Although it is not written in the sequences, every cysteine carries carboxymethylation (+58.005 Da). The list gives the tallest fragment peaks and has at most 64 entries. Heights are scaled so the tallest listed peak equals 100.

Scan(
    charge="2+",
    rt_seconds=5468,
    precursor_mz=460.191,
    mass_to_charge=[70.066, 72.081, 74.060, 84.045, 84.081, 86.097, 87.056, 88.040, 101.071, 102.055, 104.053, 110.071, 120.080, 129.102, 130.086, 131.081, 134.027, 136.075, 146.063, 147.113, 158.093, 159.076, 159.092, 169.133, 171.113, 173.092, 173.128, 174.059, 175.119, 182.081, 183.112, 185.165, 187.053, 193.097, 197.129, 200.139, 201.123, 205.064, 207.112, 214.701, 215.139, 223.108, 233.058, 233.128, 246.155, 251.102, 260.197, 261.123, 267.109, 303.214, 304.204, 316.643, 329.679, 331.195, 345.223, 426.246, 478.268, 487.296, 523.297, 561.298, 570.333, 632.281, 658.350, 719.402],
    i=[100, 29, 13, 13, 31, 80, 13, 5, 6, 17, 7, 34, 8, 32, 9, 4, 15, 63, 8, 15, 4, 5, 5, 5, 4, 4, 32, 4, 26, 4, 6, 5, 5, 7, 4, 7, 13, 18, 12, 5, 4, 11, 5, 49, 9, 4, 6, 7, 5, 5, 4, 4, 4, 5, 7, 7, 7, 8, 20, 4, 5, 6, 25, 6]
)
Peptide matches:
- (+42.01)-MNPQCAR - high, 95%
Molecular formula: C35H58N12O13S2
Calculated monoisotopic mass: 918.3688 Da
Explained intensity: 22%
Bond coverage: 4 of 6
Neutral mass: 918.367 Da
Peak annotations: y1+ 175.119, y2+ 246.155, y5+ 632.281, y5++ 316.643, b1+ 174.059, y1-NH3+ 158.093, a1+ 146.063, imm. P 70.066, imm. Q-NH3 84.045, imm. N 87.056, imm. Q 101.071, imm. M 104.053

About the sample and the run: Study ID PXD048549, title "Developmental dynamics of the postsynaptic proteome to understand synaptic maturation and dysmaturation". The study covers Callithrix jacchus and Mus musculus. The study tracks how the protein composition of the postsynaptic density changes during brain development in mice (2 to 12 weeks) and common marmosets (0 to 24 months) using label-free proteomics of purified postsynaptic density fractions. This dataset holds a single marmoset brain run, so it supports no within-dataset comparison. Postsynaptic density purified by differential and sucrose gradient centrifugation; reduction, carboxymethylation, desalting, trypsin digestion; nano-LC C18 250 min gradient on Q Exactive HF-X, positive mode, top-10 data-dependent acquisition, label-free quantification. Digestion was done with trypsin. Instrument = Q Exactive HF-X; fragmentation = HCD.